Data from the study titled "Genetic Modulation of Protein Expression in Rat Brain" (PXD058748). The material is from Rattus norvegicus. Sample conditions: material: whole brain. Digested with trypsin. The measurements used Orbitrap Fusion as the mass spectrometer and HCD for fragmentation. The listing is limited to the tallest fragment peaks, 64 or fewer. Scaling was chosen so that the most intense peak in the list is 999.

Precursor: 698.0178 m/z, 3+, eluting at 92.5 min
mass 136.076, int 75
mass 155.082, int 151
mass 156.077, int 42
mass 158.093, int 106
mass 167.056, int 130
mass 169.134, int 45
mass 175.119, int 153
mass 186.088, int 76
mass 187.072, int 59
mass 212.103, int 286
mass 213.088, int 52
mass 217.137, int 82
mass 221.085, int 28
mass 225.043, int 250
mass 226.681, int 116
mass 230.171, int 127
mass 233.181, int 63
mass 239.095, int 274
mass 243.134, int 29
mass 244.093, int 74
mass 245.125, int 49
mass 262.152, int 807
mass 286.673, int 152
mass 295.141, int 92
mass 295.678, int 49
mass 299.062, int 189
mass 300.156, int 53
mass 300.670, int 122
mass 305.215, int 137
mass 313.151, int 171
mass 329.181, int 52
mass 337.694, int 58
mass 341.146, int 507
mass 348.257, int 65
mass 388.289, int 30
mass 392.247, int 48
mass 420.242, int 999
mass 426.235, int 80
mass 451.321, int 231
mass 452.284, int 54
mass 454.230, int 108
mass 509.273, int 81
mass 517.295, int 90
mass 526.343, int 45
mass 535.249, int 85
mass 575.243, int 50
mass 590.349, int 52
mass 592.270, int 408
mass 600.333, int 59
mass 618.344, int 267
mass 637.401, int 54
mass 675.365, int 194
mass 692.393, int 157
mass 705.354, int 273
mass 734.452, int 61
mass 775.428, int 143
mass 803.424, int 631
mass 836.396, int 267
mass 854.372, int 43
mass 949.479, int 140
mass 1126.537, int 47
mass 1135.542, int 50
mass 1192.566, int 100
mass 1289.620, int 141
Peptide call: [TMTpro]-DPTGQPGGELMLGGTDSR
Posterior probability: 99%
Other possibilities: none close
Mods: a TMTpro tag on the N-terminus; Chemical formula: C80[13C]7H143N23[15N]2O32S; Theoretical neutral mass: 2091.0227 Da; Precursor mass error: +4.2 ppm; Matched intensity: 69%; Bonds covered: 14 of 17; Protein match: Cathepsin D (Ctsd, P24268); Location: 231-248
Fragment assignments:
175.12,y1
262.15,y2
535.25,y5
592.27,y6
705.35,y7
836.40,y8
949.48,y9
1135.54,y11
1192.57,y12
1289.62,y13
420.24,b1
517.30,b2
618.34,b3
675.37,b4
803.42,b5
158.09,y1-NH3
245.13,y2-NH3
575.24,y6-NH3
600.33,b3-H2O
1126.54,b9-NH3
392.25,a1
590.35,a3
775.43,a5
155.08,PG internal
186.09,GQ internal
187.07,GE internal
212.10,PGG internal
243.13,EL internal
244.09,GGE internal
300.16,GEL internal
329.18,LGGT internal
341.15,PGGE internal
454.23,PGGEL internal
305.22,tag ion